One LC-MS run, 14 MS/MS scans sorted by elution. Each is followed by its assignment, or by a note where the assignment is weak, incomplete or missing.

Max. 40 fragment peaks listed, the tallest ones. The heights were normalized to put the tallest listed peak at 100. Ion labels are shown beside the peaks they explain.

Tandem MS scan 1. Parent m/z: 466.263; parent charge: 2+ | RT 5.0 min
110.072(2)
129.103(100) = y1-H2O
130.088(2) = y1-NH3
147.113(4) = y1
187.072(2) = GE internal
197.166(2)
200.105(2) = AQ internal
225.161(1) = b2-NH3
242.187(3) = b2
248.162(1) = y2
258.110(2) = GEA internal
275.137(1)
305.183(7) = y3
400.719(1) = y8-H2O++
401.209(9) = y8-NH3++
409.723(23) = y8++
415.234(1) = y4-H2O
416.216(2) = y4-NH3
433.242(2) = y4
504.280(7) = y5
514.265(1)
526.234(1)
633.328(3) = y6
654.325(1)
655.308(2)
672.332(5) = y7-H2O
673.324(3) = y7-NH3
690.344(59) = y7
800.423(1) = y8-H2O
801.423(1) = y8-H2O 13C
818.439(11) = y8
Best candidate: IKGEAQGTK - almost certain, 99%
Modified residues: none | Calculated monoisotopic mass: 930.5134 Da | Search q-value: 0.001 | Order taken from the database: none

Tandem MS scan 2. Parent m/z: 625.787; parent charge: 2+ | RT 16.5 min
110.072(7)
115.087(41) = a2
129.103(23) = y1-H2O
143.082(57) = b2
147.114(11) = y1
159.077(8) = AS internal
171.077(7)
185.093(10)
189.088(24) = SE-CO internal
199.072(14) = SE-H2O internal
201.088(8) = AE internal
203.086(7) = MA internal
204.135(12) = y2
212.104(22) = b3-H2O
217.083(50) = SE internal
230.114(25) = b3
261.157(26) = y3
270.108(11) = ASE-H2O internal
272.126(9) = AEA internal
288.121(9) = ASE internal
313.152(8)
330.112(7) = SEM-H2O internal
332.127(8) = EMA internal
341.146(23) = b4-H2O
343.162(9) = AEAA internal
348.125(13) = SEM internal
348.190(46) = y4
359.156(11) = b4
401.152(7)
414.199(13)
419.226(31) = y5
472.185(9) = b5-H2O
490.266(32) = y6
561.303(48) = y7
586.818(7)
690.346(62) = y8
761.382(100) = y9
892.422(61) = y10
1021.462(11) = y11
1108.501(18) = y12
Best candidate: AASEMAEAAASGGK - almost certain, 99%
Modified residues: none | Calculated monoisotopic mass: 1249.5609 Da | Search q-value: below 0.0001 | Order taken from the database: none

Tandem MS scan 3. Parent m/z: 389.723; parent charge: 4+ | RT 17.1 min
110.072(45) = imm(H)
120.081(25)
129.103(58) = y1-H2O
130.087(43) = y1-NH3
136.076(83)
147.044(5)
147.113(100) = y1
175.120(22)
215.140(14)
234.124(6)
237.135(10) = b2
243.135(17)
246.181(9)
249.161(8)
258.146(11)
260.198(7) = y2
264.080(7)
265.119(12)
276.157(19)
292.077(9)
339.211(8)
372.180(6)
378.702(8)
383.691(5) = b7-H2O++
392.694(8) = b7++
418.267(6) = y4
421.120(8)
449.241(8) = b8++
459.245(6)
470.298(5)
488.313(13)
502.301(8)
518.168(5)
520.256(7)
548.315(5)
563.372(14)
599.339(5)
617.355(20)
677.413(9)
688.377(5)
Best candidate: VHHTATHLLQSALK - highly likely, 90%
Modified residues: none | Calculated monoisotopic mass: 1554.8631 Da | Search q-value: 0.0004 | Order taken from the database: V1-H2, H3-H7, L9-Q10, S11-A12

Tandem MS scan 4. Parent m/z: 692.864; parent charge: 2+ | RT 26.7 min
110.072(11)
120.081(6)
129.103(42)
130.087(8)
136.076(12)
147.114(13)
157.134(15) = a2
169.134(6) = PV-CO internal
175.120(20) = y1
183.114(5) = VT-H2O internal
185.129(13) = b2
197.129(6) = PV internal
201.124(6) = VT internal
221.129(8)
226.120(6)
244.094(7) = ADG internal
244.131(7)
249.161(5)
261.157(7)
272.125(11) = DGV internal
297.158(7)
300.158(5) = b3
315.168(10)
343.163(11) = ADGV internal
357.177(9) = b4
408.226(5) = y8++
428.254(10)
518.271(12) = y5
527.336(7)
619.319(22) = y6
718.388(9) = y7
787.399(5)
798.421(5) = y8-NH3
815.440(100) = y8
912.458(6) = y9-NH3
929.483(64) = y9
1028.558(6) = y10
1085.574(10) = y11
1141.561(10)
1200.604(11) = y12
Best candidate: IADGVNPVTGNATR - almost certain, 99%
Modified residues: none | Calculated monoisotopic mass: 1383.7106 Da | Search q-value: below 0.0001 | Order taken from the database: I1-A2, G10-T13

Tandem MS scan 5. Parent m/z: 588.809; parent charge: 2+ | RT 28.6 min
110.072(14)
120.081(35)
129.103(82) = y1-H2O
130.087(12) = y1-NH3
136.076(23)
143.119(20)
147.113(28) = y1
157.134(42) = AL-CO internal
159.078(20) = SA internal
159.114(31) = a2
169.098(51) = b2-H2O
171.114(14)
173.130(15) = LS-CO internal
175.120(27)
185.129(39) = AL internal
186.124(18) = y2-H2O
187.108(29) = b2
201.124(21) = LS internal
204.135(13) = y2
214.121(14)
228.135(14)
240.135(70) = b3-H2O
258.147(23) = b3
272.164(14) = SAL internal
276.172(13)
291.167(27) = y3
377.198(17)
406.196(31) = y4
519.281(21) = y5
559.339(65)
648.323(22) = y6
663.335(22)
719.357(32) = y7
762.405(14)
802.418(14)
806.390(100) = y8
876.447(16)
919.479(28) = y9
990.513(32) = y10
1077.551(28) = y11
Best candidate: VSALSAEIDSGK - almost certain, 99%
Modified residues: none | Calculated monoisotopic mass: 1175.6034 Da | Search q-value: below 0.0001 | Order taken from the database: none

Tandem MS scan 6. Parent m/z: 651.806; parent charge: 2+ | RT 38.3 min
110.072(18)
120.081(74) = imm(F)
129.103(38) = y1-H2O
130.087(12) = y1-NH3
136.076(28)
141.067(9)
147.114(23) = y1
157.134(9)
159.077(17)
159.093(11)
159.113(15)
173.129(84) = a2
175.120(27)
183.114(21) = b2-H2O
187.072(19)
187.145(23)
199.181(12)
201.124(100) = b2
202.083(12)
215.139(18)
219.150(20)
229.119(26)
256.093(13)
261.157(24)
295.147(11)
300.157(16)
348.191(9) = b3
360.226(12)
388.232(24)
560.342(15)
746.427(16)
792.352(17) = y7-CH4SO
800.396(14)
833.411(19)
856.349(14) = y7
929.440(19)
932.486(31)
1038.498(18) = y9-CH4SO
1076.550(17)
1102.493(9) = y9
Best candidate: TVFVDNADFM[Oxidation]K - highly likely, 90%
Modified residues: oxidation on M10 | Calculated monoisotopic mass: 1301.5962 Da | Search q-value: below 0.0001 | Order taken from the database: T1-V2, D5-M10

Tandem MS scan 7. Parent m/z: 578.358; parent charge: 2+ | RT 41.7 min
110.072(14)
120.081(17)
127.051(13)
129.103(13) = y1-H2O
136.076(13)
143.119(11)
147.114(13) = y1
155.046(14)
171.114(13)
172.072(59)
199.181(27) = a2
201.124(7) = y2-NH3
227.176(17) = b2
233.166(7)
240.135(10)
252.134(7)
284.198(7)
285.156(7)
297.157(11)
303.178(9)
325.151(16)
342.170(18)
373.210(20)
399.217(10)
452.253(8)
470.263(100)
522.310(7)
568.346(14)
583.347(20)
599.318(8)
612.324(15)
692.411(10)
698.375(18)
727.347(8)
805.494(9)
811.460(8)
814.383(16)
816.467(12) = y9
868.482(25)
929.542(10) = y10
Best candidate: LLLSAVAAQAAK - highly likely, 85%
Modified residues: none | Calculated monoisotopic mass: 1154.7023 Da | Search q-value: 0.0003 | Order taken from the database: S4-A11
Probable second peptide in the scan: GNLGIDLPPEK [z=2] - b2 172.07, b3 285.16, y3 373.21, y4 470.26, y5 583.35, y6 698.38, y7 811.46, y8 868.48

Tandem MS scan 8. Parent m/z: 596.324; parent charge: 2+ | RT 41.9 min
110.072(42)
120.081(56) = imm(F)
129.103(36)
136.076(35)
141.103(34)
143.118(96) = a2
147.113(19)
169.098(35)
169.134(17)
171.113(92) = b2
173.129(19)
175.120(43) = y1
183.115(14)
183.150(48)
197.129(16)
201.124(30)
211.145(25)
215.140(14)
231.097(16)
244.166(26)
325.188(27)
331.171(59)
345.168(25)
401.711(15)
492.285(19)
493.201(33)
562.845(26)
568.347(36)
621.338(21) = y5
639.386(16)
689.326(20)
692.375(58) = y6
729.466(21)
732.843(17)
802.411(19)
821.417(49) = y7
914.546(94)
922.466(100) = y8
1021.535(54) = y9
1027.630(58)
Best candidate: AVVTEAEFLGR - almost certain, 99%
Modified residues: none | Calculated monoisotopic mass: 1190.6295 Da | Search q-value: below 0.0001 | Order taken from the database: A1-V2, E7-G10

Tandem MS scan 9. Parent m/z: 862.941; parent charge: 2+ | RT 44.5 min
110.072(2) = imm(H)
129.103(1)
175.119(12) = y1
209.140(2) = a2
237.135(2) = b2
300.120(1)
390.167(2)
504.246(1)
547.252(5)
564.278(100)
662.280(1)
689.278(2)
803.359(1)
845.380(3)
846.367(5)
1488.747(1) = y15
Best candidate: HVDFSLTSPLGGGQPGR - about even, 60%

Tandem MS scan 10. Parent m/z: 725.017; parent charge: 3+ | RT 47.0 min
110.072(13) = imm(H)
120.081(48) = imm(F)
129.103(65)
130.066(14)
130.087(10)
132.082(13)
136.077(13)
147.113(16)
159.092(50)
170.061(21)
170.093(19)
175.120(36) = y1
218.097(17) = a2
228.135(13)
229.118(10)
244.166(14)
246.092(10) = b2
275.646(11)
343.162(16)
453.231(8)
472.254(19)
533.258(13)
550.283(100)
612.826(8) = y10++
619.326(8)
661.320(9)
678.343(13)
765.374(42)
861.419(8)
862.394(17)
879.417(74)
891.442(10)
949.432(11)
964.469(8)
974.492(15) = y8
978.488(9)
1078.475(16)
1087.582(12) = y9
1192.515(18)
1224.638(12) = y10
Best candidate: NMFAEGEAVHINSQEDLIR - highly likely, 90%
Modified residues: none | Calculated monoisotopic mass: 2172.0270 Da | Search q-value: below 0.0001 | Order taken from the database: N1-M2, F3-V9, N12-I18

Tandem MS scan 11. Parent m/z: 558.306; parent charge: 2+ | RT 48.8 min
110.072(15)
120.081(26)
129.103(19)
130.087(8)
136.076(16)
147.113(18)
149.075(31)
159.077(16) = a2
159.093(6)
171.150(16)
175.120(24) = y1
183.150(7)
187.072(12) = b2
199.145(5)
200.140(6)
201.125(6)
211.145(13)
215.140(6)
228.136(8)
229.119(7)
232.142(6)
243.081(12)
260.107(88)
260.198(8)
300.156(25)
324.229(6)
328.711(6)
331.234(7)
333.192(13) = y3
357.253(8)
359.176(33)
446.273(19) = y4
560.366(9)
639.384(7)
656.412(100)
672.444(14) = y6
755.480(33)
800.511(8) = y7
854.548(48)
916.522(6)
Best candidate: DAEQLLLSAR - highly likely, 90%
Modified residues: none | Calculated monoisotopic mass: 1114.5982 Da | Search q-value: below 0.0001 | Order taken from the database: D1-A2, S8-A9
Probable second peptide in the scan: MQVVPLLASR [z=2] - b2 260.11, b3 359.18, y6 656.41, y7 755.48, y8 854.55

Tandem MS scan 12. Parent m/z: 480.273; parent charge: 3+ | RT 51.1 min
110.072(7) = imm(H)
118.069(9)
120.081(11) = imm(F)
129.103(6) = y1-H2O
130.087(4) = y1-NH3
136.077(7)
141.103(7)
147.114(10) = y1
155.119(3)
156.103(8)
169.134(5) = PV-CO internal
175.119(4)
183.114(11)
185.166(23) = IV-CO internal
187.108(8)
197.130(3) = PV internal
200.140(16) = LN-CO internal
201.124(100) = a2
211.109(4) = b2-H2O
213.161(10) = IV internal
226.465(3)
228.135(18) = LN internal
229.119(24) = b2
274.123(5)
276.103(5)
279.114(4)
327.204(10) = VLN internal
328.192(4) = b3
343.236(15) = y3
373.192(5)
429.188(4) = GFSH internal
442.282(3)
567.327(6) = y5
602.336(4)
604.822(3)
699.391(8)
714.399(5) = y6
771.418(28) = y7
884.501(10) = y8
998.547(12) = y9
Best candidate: DIVLNLGFSHPVK - almost certain, 99%
Modified residues: none | Calculated monoisotopic mass: 1437.7980 Da | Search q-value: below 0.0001 | Order taken from the database: D1-I2, S9-H10, P11-V12

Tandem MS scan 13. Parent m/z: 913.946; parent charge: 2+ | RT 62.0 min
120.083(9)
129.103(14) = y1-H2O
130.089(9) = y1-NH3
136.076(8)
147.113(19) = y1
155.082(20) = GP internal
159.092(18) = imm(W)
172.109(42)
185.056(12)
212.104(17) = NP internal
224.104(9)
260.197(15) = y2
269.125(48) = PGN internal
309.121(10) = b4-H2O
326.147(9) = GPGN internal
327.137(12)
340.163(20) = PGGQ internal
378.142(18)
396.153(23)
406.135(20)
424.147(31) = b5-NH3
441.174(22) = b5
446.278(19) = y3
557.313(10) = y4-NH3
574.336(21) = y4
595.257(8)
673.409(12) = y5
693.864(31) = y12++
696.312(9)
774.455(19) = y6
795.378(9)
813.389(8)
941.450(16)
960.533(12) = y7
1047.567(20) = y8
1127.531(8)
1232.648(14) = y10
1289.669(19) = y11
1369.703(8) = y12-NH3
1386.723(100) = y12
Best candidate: DGPGNPGGQSWTVQWLK - almost certain, 99%
Modified residues: none | Calculated monoisotopic mass: 1825.8747 Da | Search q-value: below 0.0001 | Order taken from the database: D1-N5, G8-Q9

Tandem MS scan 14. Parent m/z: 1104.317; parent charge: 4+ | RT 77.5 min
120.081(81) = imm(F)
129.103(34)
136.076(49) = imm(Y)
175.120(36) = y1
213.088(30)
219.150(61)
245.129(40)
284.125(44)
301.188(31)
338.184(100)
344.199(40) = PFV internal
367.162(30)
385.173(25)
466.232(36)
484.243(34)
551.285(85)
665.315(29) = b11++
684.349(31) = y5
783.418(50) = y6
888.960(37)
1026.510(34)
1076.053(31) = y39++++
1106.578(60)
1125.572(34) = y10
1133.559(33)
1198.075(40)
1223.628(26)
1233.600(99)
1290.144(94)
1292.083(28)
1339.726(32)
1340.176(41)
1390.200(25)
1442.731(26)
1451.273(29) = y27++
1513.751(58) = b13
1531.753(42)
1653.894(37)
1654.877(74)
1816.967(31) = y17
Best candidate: LRQEPNANDQYLAPFVIVDDNGKPVGPILDGDAVVTFNFR - about even, 60%

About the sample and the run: Digestion was done with trypsin. The peptide ions were fragmented by HCD.